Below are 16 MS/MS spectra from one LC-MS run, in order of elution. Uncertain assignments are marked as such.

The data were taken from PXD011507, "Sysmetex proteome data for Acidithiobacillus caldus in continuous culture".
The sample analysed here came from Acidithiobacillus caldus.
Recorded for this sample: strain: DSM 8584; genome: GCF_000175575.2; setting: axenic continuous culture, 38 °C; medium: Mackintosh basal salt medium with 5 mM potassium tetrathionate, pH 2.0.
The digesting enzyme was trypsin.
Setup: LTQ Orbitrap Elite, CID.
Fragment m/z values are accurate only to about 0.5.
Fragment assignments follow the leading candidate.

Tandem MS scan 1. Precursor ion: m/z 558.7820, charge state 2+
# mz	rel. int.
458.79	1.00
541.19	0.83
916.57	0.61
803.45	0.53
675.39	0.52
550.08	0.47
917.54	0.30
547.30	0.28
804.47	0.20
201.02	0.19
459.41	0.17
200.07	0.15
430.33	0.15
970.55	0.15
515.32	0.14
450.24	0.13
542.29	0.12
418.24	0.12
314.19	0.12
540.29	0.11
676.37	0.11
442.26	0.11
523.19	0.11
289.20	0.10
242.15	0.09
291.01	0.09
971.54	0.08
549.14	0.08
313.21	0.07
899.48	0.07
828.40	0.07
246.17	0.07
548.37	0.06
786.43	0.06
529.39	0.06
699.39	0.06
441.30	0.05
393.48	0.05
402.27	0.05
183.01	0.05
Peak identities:
| m/z | ion |
|---|---|
| 289.20 | y3 |
| 418.24 | y4 |
| 547.30 | y5 |
| 675.39 | y6 |
| 803.45 | y7 |
| 402.27 | y7++ |
| 916.57 | y8 |
| 458.79 | y8++ |
| 523.19 | y9++ |
| 201.02 | b2 |
| 314.19 | b3 |
| 442.26 | b4 |
| 699.39 | b6 |
| 828.40 | b7 |
| 970.55 | b9 |
| 200.07 | y2-H2O |
| 529.39 | y5-H2O |
| 786.43 | y7-NH3 |
| 183.01 | b2-H2O |
| 550.08 | precursor-H2O++ |
| 548.37 | y5 iso1 |
| 676.37 | y6 iso1 |
| 804.47 | y7 iso1 |
| 917.54 | y8 iso1 |
| 971.54 | b9 iso1 |
Assignment: AQ[Deamidated]LQQEEAAK
Confidence in the match: 90%
Could also be: AQLQ[Deamidated]QEEAAK - 5%
Too few site-determining ions to place the modification firmly.
Modified residues: deamidation on Q2; Calculated mass: 1115.5459 Da; Order taken from the database: none

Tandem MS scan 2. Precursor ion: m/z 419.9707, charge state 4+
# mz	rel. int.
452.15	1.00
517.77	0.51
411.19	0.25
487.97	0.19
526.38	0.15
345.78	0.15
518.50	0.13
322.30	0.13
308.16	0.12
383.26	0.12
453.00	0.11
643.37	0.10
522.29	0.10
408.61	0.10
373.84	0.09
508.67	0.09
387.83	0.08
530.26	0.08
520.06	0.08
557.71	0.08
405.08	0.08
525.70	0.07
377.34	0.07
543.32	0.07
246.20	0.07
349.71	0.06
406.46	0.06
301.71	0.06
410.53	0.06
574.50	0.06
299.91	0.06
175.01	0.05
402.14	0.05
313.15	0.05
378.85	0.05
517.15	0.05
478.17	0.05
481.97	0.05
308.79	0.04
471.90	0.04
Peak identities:
| m/z | ion |
|---|---|
| 246.20 | y2 |
| 408.61 | y7++ |
| 452.15 | y8++ |
| 517.77 | y9++ |
| 345.78 | y9+++ |
| 574.50 | y10++ |
| 530.26 | b5 |
| 643.37 | b6 |
| 322.30 | b6++ |
| 387.83 | b7++ |
| 383.26 | b4-H2O or y10+++ |
Assignment: TNKGELMSSKPQ[Deamidated]EVK
Confidence in the match: 90%
Modified residues: deamidation on Q12; Calculated mass: 1675.8451 Da; Order taken from the database: T1-E5, S9-E13, V14-K15

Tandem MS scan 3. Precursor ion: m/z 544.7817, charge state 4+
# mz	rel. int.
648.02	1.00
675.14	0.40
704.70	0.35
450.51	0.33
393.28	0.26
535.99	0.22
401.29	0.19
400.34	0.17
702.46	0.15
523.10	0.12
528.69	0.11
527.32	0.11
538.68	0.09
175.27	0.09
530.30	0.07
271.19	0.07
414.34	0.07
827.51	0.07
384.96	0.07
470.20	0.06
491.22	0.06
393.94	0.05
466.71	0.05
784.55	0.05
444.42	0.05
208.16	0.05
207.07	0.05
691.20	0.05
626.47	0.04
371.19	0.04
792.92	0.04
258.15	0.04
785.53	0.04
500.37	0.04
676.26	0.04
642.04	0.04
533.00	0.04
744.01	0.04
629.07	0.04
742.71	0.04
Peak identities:
| m/z | ion |
|---|---|
| 626.47 | y12++ |
| 675.14 | y13++ |
| 450.51 | y13+++ |
| 648.02 | y18+++ |
| 702.46 | y19+++ |
| 827.51 | b7 |
| 414.34 | b7++ |
| 258.15 | y2-NH3 |
| 528.69 | b15-H2O+++ |
| 207.07 | a2 |
Assignment: AYGWHVIPGVDGHDPEAVKK as its M+1 isotope
Confidence in the match: 60%

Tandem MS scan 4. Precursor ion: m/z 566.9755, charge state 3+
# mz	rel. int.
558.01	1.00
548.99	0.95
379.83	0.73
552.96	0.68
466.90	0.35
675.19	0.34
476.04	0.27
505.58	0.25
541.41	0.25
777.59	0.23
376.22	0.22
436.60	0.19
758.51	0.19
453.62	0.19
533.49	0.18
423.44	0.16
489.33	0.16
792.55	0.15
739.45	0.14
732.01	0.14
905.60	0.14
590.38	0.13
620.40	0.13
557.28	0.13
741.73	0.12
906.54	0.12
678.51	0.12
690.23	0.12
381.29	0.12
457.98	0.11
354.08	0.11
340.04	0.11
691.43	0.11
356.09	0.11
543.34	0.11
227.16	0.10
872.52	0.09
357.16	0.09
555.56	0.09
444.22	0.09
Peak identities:
| m/z | ion |
|---|---|
| 444.22 | y4 |
| 541.41 | y5 |
| 678.51 | y6 |
| 505.58 | y9++ |
| 675.19 | y12++ |
| 690.23 | b6 |
| 381.29 | b7++ |
| 741.73 | b13++ |
| 557.28 | b5-H2O |
Assignment: [Carbamyl]-GHIHSDAFLHPILAK
Confidence in the match: 30%

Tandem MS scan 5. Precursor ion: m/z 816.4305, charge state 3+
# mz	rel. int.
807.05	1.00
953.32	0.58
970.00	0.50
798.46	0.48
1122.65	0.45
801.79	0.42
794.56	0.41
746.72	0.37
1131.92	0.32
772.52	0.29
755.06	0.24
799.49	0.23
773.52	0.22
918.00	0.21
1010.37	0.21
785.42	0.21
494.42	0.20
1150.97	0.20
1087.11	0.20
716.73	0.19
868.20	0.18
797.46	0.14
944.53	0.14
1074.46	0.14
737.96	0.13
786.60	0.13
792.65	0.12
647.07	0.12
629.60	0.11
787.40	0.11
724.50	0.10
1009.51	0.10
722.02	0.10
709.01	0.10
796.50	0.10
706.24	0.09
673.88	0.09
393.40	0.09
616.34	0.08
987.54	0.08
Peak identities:
| m/z | ion |
|---|---|
| 785.42 | y8 |
| 393.40 | y8++ |
| 987.54 | y10 |
| 494.42 | y10++ |
| 868.20 | y16++ |
| 953.32 | y18++ |
| 1009.51 | y19++ |
| 1074.46 | y20++ |
| 716.73 | y20+++ |
| 1131.92 | y21++ |
| 755.06 | y21+++ |
| 792.65 | y22+++ |
| 1150.97 | b22++ |
| 786.60 | y8 iso1 |
Assignment: ALDEIAVDPTRYDSDRVAALAGK as its M+1 isotope
Confidence in the match: 85%
Modified residues: none; Calculated mass: 2445.2500 Da; Protein's organism: Acidithiobacillus caldus; Order taken from the database: A6-V7, D8-D13, S14-D15, R16-G22

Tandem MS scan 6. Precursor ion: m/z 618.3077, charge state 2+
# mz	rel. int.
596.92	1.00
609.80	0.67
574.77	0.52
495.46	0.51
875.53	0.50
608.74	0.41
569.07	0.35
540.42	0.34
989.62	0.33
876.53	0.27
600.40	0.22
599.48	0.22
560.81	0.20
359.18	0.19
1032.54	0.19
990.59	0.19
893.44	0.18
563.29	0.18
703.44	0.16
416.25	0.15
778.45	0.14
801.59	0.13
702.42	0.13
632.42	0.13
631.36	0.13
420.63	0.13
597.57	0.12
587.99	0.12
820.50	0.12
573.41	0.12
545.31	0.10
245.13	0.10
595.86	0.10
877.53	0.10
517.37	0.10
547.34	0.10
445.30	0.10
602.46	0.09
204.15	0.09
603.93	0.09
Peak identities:
| m/z | ion |
|---|---|
| 204.15 | y2 |
| 416.25 | y4 |
| 563.29 | y5 |
| 778.45 | y7 |
| 893.44 | y8 |
| 540.42 | y9++ |
| 545.31 | b4 |
| 820.50 | b6 |
| 1032.54 | b8 |
| 609.80 | precursor-H2O++ |
Assignment: [Carbamyl]-LWDSKFPDGK
Confidence in the match: 85%
Modified residues: carbamylation on the N-terminus; Calculated mass: 1234.5982 Da; Order taken from the database: P7-D8, G9-K10

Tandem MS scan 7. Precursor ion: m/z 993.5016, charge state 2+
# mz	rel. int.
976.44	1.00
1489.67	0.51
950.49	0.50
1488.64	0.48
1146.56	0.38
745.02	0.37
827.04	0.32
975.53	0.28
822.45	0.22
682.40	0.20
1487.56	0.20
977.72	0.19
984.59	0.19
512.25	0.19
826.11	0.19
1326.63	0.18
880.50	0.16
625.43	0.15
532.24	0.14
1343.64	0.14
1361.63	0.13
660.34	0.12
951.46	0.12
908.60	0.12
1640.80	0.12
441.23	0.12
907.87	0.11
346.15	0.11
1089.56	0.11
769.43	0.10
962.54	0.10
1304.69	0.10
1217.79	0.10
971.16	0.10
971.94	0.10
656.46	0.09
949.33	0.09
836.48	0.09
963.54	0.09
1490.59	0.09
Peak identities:
| m/z | ion |
|---|---|
| 346.15 | y3 |
| 532.24 | y5 |
| 660.34 | y6 |
| 1089.56 | y10 |
| 1146.56 | y11 |
| 1304.69 | y13 |
| 1361.63 | y14 |
| 441.23 | b5 |
| 512.25 | b6 |
| 625.43 | b7 |
| 682.40 | b8 |
| 769.43 | b9 |
| 1326.63 | b15 |
| 1640.80 | b18 |
| 1343.64 | y14-H2O |
| 822.45 | b10-H2O |
| 984.59 | precursor-H2O++ |
Assignment: [Carbamyl]-GALVGALGSAGTDNVQGEAQK
Confidence in the match: 90%
Modified residues: carbamylation on the N-terminus; Calculated mass: 1984.9814 Da; Protein's organism: Acidithiobacillus caldus; Order taken from the database: G1-G5, T12-V15, G17-E18, A19-K21

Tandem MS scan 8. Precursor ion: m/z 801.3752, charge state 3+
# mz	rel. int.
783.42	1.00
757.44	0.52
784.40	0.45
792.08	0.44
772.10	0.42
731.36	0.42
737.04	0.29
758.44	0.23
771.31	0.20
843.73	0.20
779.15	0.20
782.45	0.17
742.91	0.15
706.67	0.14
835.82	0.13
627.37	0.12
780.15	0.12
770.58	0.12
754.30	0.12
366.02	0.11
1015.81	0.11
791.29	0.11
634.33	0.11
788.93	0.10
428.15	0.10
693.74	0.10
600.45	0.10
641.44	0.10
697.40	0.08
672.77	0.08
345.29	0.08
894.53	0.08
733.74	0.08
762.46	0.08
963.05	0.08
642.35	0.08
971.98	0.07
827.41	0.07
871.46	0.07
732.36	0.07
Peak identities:
| m/z | ion |
|---|---|
| 634.33 | y6 |
| 731.36 | y7 |
| 894.53 | y8 |
| 762.46 | y14++ |
| 672.77 | b12++ |
| 754.30 | b13++ |
| 835.82 | b14++ |
Assignment: WDTYALQGSHNAYYPSGFPAR as its M+1 isotope
Confidence in the match: 75%

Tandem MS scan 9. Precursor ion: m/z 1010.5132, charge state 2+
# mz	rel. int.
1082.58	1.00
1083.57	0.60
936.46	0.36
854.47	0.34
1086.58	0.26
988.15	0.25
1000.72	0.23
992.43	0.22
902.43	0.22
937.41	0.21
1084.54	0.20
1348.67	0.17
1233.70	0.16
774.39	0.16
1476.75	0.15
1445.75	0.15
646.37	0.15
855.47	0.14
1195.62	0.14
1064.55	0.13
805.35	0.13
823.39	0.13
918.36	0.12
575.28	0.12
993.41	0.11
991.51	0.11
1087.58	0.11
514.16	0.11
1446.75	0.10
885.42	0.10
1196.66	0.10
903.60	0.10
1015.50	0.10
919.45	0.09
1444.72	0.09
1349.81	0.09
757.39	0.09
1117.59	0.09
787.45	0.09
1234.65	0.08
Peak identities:
| m/z | ion |
|---|---|
| 575.28 | y5 |
| 646.37 | y6 |
| 774.39 | y7 |
| 902.43 | y8 |
| 1015.50 | y9 |
| 1086.58 | y10 |
| 1233.70 | y11 |
| 1348.67 | y12 |
| 1476.75 | y13 |
| 1117.59 | b10 |
| 1444.72 | b13 |
| 757.39 | y7-NH3 |
| 885.42 | y8-NH3 |
| 903.60 | y8 iso1 |
| 1087.58 | y10 iso1 |
| 1234.65 | y11 iso1 |
| 1349.81 | y12 iso1 |
Assignment: ISQDVQDFALQQAGLEEK as its M+1 isotope
Confidence in the match: 99%
Modified residues: none; Calculated mass: 2017.9956 Da; Protein's organism: Acidithiobacillus caldus; Order taken from the database: I1-V5, G14-K18

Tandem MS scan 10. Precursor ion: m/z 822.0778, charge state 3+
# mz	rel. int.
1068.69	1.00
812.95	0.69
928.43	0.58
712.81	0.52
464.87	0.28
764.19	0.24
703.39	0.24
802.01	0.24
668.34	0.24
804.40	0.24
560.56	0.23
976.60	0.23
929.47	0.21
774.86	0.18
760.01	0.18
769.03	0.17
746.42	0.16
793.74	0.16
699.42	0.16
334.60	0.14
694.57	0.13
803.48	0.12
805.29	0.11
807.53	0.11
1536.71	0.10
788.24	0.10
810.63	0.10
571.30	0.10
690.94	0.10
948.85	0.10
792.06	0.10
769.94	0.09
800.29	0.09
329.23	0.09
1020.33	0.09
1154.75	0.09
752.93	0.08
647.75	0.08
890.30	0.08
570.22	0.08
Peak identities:
| m/z | ion |
|---|---|
| 571.30 | y5 |
| 668.34 | y6 |
| 334.60 | y6++ |
| 928.43 | y8 |
| 464.87 | y8++ |
| 976.60 | y18++ |
| 1020.33 | y19++ |
| 1068.69 | y20++ |
| 712.81 | y20+++ |
| 746.42 | y21+++ |
| 1154.75 | y22++ |
| 329.23 | b3 |
| 703.39 | b14++ |
| 1536.71 | b15 |
| 769.03 | b15++ |
| 694.57 | b14-H2O++ |
| 760.01 | b15-H2O++ |
| 929.47 | y8 iso1 |
Assignment: [Carbamyl]-LATPSPSPRPSAEAMPYPPMPAR
Confidence in the match: 35%

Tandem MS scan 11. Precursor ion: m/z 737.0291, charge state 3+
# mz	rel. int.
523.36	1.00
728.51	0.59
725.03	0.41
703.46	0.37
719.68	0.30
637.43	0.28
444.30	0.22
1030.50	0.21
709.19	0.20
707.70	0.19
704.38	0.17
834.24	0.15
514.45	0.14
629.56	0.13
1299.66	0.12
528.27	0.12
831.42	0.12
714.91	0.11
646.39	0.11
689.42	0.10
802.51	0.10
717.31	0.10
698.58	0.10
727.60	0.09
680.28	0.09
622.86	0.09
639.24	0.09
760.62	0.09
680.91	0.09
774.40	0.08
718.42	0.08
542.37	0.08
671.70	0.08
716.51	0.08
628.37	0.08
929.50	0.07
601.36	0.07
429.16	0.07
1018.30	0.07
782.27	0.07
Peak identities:
| m/z | ion |
|---|---|
| 646.39 | y5 |
| 703.46 | y6 |
| 774.40 | y7 |
| 831.42 | y8 |
| 542.37 | b5 |
| 689.42 | b6 |
| 802.51 | b7 |
| 523.36 | b9++ |
| 639.24 | b11++ |
| 782.27 | b15++ |
| 1018.30 | b19++ |
| 628.37 | y5-H2O |
| 680.91 | b12-H2O++ |
Assignment: IAEEVFLN[Deamidated]QMTTGAGNDIER
Confidence in the match: 50%
Could also be: IAEEVFLNQ[Deamidated]MTTGAGNDIER - 20%; IAEEVFLNQMTTGAGNDIER as its M+1 isotope - 15%
The 1 Da shift has two readings: isotope or deamidation.
Protein's organism: Acidithiobacillus caldus

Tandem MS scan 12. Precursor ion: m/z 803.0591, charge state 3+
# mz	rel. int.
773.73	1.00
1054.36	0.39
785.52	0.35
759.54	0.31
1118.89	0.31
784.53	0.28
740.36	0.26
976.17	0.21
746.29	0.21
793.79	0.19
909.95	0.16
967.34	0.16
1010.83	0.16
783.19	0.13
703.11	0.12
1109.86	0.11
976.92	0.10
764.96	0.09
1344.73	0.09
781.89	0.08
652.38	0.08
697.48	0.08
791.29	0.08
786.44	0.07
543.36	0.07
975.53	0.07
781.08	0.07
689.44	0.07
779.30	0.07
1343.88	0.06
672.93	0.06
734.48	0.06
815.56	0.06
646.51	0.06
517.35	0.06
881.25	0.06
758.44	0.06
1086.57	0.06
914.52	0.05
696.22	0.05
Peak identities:
| m/z | ion |
|---|---|
| 543.36 | y9++ |
| 764.96 | y13++ |
| 815.56 | y14++ |
| 881.25 | y15++ |
| 909.95 | y16++ |
| 967.34 | y17++ |
| 1010.83 | y18++ |
| 1054.36 | y19++ |
| 703.11 | y19+++ |
| 1118.89 | y20++ |
| 746.29 | y20+++ |
| 779.30 | y21+++ |
| 646.51 | b7 |
| 652.38 | b13-H2O++ |
| 1109.86 | y20-H2O++ or y20-NH3++ |
Assignment: AVESSDGMTADWAHLPHELLAR as its M+1 isotope
Confidence in the match: 90%
Modified residues: none; Calculated mass: 2405.1434 Da; Protein's organism: Acidithiobacillus caldus; Order taken from the database: A10-A13, H14-R22

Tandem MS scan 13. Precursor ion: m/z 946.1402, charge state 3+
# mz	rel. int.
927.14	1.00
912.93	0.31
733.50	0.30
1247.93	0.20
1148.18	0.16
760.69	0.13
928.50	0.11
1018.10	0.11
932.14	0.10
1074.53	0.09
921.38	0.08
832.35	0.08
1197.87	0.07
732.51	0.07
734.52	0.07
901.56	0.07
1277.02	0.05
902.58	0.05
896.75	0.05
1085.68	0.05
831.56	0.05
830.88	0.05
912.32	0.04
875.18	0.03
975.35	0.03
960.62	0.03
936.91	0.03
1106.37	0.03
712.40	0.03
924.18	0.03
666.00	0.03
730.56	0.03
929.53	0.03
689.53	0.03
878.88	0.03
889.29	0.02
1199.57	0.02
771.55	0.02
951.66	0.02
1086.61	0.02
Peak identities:
| m/z | ion |
|---|---|
| 730.56 | y14++ |
| 831.56 | y16++ |
| 1074.53 | y20++ |
| 1148.18 | y21++ |
| 1197.87 | y22++ |
| 1018.10 | y19++ or b19++ |
Assignment: IAEEVFLNQMTTGAGN[Deamidated]DIERATDLAR
Confidence in the match: 15%
Could also be: IAEEVFLN[Deamidated]QMTTGAGNDIERATDLAR - 15%; IAEEVFLNQ[Deamidated]MTTGAGNDIERATDLAR - 10%
Too few site-determining ions to place the modification firmly.

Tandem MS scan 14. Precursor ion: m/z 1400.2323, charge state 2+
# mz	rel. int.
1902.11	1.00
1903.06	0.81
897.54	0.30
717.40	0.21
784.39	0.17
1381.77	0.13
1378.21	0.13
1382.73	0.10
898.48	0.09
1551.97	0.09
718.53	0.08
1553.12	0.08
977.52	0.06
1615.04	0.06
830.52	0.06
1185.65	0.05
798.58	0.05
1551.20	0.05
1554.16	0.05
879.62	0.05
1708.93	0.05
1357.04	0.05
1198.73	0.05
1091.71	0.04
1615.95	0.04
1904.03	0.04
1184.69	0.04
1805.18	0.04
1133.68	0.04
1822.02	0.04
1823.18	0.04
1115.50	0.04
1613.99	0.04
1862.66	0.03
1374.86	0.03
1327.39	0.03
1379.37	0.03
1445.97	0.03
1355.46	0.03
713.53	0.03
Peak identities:
| m/z | ion |
|---|---|
| 717.40 | y6 |
| 830.52 | y7 |
| 1445.97 | y13 |
| 1902.11 | y17 |
| 713.53 | b8 |
| 784.39 | b9 |
| 897.54 | b10 |
| 1091.71 | b12 |
| 1708.93 | b18 |
| 1822.02 | b19 |
| 879.62 | b10-H2O |
| 718.53 | y6 iso1 |
| 898.48 | b10 iso1 |
| 1823.18 | b19 iso1 |
| 1903.06 | y17 iso1 |
Assignment: AVVAEEGGAIPPDFGVAQIFLPQDTTR as its M+1 isotope
Confidence in the match: 90%
Modified residues: none; Calculated mass: 2797.4287 Da; Protein's organism: Acidithiobacillus caldus; Order taken from the database: A1-G8, D13-F14, G15-Q18, P22-R27

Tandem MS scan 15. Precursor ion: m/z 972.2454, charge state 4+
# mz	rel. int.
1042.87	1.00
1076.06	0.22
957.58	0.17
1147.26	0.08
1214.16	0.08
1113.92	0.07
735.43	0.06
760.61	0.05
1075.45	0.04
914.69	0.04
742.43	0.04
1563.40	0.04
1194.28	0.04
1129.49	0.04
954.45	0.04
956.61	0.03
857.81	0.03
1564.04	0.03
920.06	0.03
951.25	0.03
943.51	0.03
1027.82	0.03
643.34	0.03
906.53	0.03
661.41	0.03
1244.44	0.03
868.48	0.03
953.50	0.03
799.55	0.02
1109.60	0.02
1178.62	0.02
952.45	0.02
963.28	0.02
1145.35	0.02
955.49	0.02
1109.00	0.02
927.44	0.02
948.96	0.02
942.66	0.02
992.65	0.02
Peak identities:
| m/z | ion |
|---|---|
| 1109.60 | y19++ |
| 1145.35 | y20++ |
| 1564.04 | y28++ |
| 1042.87 | y28+++ |
| 1076.06 | y29+++ |
| 661.41 | b6 |
| 760.61 | b7 |
Assignment: FVAETLVPALDELQAAYAAAQQ[Deamidated]DPEFRGELHSELR
Confidence in the match: 15%
Could also be: FVAETLVPALDELQAAYAAAQ[Deamidated]QDPEFRGELHSELR - 15%; FVAETLVPALDELQ[Deamidated]AAYAAAQQDPEFRGELHSELR - 5%
Too few site-determining ions to place the modification firmly.

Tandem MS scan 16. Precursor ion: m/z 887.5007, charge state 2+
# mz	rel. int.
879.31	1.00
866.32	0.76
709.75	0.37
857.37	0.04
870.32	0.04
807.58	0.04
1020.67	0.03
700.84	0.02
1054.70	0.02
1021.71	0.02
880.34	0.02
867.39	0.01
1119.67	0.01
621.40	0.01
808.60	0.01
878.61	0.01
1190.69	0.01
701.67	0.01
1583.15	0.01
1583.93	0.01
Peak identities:
| m/z | ion |
|---|---|
| 807.58 | y6 |
| 709.75 | y12++ |
| 1020.67 | y8-NH3 |
| 879.31 | precursor-NH3++ |
| 808.60 | y6 iso1 |
| 1021.71 | y8-NH3 iso1 |
Assignment: [Carbamyl]-LAEPLAVTESLLYRR
Confidence in the match: 35%